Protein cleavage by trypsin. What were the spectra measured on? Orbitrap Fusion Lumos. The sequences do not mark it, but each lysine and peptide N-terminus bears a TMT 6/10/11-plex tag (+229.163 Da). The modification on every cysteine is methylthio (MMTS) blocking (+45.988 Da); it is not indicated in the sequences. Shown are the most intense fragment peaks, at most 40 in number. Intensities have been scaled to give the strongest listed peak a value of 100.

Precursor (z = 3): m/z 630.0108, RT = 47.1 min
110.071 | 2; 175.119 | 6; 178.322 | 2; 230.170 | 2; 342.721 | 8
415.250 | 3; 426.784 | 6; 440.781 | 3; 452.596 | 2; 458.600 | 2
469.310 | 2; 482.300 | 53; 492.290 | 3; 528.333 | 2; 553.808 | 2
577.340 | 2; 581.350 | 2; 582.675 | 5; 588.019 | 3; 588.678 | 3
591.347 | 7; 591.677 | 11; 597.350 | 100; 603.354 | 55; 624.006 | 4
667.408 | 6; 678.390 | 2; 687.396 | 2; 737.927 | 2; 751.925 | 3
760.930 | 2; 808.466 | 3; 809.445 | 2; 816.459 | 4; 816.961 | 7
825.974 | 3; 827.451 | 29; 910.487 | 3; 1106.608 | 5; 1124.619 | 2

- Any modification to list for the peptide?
  Yes. Mods: phosphorylation on T7.

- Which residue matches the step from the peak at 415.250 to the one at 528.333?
  Observed difference: 113.083. Matching residue: leucine or isoleucine (L/I). Residue mass: 113.084.

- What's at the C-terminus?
  R, arginine.

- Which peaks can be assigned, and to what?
  y1 = 175.12 | y4 = 492.29 | y7 = 827.45 | b2 = 415.25 | b3 = 528.33 | b4^2 = 342.72 | b6^2 = 440.78 | y7-H2O = 809.45 | y8-H3PO4 = 910.49 | y10-H3PO4 = 1106.61 | y10-H3PO4^2 = 553.81 | b4-NH3 = 667.41 | b7-H3PO4^2 = 482.30 | b9-H3PO4^2 = 581.35 | b11-H3PO4^2 = 678.39 | b12-H3PO4^2 = 751.93 | b13-H3PO4^2 = 808.47 | prec-H3PO4^3 = 597.35 | prec-H2O^3 = 624.01 | imm. H = 110.07 | intact tag = 230.17

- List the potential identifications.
  ANLRPVT[+79.9663]PTHGFLR, 99%

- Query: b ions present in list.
  b2, b3, b4 and b6.

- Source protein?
  Synemin (Synm, Q70IV5), residues 424 to 437.

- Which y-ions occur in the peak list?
  y1, y4 and y7.

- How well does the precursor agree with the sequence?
  That is an error of +1.2 ppm, since the calculated m/z is 630.0100.